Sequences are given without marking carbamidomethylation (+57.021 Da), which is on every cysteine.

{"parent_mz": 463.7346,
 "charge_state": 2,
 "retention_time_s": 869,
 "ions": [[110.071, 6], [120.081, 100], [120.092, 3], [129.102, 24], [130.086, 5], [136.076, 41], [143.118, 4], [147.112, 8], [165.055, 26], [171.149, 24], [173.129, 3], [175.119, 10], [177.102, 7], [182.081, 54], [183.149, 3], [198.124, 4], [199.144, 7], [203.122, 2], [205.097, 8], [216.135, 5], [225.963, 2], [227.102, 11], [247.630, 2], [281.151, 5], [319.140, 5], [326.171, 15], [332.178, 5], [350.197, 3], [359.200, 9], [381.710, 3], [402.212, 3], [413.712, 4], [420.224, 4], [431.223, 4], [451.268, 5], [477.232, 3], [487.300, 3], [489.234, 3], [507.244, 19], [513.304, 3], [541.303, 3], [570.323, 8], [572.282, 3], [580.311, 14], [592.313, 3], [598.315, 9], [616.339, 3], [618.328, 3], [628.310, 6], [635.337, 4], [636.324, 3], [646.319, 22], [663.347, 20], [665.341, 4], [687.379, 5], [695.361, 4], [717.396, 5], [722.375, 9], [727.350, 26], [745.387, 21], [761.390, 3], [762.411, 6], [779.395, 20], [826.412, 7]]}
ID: FGSKPEVY
Probability correct: 0.99
Also possible: none close
Modifications: none; Elemental formula: C44H63N9O13; Precursor mass error: +0.1 ppm; Measured neutral mass: 925.455 Da
Ions assigned: 120.08 = imm F, 136.08 = imm Y, 177.10 = a2, 182.08 = y1, 198.12 = int. SK-18, 205.10 = b2, 216.14 = int. SK, 227.10 = int. PE, 281.15 = y2, 326.17 = int. PEV, 402.21 = b4-18, 420.22 = b4, 489.23 = y4-18, 507.24 = y4, 618.33 = a6, 628.31 = b6-18, 635.34 = y5, 646.32 = b6, 717.40 = a7, 722.38 = y6, 745.39 = b7, 779.40 = y7

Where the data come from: The sample is from Scophthalmus maximus. The sample: material: liver lipid droplets; time: 48 hours post-injection; treatment: PBS injection (control). Proteins were cut into peptides with trypsin. Note that the data were acquired on Q Exactive HF with HCD fragmentation.